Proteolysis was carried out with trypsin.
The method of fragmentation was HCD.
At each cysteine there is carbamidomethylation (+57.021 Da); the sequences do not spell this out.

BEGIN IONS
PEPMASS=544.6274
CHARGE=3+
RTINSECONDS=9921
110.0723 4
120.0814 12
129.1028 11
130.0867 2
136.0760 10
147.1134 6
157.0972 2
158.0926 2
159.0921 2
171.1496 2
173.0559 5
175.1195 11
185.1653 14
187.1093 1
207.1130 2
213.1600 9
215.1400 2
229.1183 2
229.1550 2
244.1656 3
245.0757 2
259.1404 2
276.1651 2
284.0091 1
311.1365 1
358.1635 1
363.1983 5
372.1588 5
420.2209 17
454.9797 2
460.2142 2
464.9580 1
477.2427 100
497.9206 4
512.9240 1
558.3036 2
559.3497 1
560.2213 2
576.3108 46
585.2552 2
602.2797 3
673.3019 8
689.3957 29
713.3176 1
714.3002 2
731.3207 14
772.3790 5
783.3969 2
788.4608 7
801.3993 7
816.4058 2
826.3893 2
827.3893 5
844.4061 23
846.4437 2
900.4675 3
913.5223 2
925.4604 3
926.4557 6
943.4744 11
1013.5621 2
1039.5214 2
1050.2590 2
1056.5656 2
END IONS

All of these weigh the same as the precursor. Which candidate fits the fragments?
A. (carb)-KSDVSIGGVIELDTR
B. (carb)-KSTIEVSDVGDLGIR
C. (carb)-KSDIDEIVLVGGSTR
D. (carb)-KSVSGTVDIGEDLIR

Best fit: C
Matched b and y ions stand at 3 for A, 2 for B, 14 for C and 2 for D.

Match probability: 99%
Identified fragments: 175.1195 is y1 +R; 276.1651 is y2 +T; 363.1983 is y3 +S; 420.2209 is y4 +G; 477.2427 is y5 +G; 576.3108 is y6 +V; 689.3957 is y7 +L; 788.4608 is y8 +V; 259.1404 is b2 +(carb)-KS; 602.2797 is b5 +DID; 731.3207 is b6 +E; 844.4061 is b7 +I; 943.4744 is b8 +V; 1056.5656 is b9 +L; 158.0926 is y1-NH3; 460.2142 is y5-NH3; 558.3036 is y6-H2O; 1013.5621 is y10-NH3; 585.2552 is b5-NH3; 713.3176 is b6-H2O; 714.3002 is b6-NH3; 826.3893 is b7-H2O; 925.4604 is b8-H2O; 926.4557 is b8-NH3; 816.4058 is a7; 129.1028 is int. VG-CO; 157.0972 is int. VG; 185.1653 is int. IV-CO; 213.1600 is int. IV; 229.1183 is int. DI; 245.0757 is int. DE; 358.1635 is int. IDE